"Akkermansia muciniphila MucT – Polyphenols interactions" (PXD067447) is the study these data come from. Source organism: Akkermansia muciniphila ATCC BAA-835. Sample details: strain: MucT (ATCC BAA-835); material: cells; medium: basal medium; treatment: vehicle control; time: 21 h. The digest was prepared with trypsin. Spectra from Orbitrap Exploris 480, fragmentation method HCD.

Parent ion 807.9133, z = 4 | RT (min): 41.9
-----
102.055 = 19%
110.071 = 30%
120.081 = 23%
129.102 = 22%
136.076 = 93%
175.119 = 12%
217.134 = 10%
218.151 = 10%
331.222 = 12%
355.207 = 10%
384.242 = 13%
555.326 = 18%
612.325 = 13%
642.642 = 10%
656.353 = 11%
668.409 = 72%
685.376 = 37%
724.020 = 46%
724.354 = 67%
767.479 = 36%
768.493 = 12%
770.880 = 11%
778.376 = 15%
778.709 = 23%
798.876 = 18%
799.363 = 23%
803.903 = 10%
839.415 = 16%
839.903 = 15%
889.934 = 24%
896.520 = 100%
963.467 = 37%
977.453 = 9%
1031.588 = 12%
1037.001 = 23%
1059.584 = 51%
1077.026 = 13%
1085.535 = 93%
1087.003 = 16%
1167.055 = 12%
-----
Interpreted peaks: 218.151 y2+, 355.207 y3+, 612.325 y5+, 770.880 y13++, 839.415 y14++, 889.934 y15++, 963.467 y16++, 642.642 y16+++, 1037.001 y17++, 1085.535 y18++, 724.020 y18+++, 1167.055 y19++, 778.376 y19+++, 555.326 b5+, 668.409 b6+, 767.479 b7+, 384.242 b7++, 896.520 b8+, 1059.584 b9+, 129.102 y1-H2O+, 1031.588 a9+, 102.055 imm(E), 110.071 imm(H), 120.081 imm(F), 136.076 imm(Y), 724.354 y18+++ isotope, 778.709 y19+++ isotope
Shortlist:
- RLDLGIVEYPFFTHNDLDRLSDAWHAK - 0.99
PTMs: none
Precursor mass error: +2.7 ppm
Bond coverage: 13 of 26
Order not shown by the fragments: R1-G5, N15-D22, A23-W24, A26-K27